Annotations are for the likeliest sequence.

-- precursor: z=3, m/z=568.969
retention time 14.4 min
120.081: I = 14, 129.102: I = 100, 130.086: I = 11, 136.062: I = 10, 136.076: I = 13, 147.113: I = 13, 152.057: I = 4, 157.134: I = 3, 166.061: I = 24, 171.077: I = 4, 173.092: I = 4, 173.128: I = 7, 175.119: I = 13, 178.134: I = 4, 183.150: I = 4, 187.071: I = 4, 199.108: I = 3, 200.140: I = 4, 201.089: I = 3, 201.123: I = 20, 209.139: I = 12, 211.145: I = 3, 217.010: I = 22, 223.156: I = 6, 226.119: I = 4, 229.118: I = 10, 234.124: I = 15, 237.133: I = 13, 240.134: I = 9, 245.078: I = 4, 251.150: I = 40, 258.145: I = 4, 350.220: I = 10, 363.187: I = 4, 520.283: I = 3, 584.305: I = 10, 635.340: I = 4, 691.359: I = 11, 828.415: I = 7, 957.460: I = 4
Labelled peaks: 129.102: y1-H2O | 251.150: b2 | 147.113: y1 | 130.086: y1-NH3 | 691.359: y6 | 350.220: b3 | 584.305: y10(2+) | 828.415: y7 | 223.156: a2 | 635.340: b6 | 363.187: y3 | 957.460: y8 | 173.092: y3-H2O(2+) | 520.283: b5-H2O
Ranking:
#1 IHVSTPLEHAEKTDK	99%
Chemical formula: C74H121N21O25
Theoretical neutral mass: 1703.8842 Da
Explained intensity: 50%
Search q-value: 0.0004
Precursor neutral mass: 1703.885 Da
Termini: one end was not made by the enzyme
Order taken from the database: I1-H2, S4-T5, A10-K12, T13-D14

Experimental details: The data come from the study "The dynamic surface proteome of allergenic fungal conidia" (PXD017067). Live conidia washed in ammonium bicarbonate, shaved with trypsin for 5 min, filtered and dried; secreted proteins purified by C4 SPE and digested. Nano-RSLC C18 reversed-phase, Q Exactive Plus/HF, positive mode, Top10 DDA with HCD. Experimental condition: organism: Alternaria alternata; material: resting conidia. enzyme=trypsin.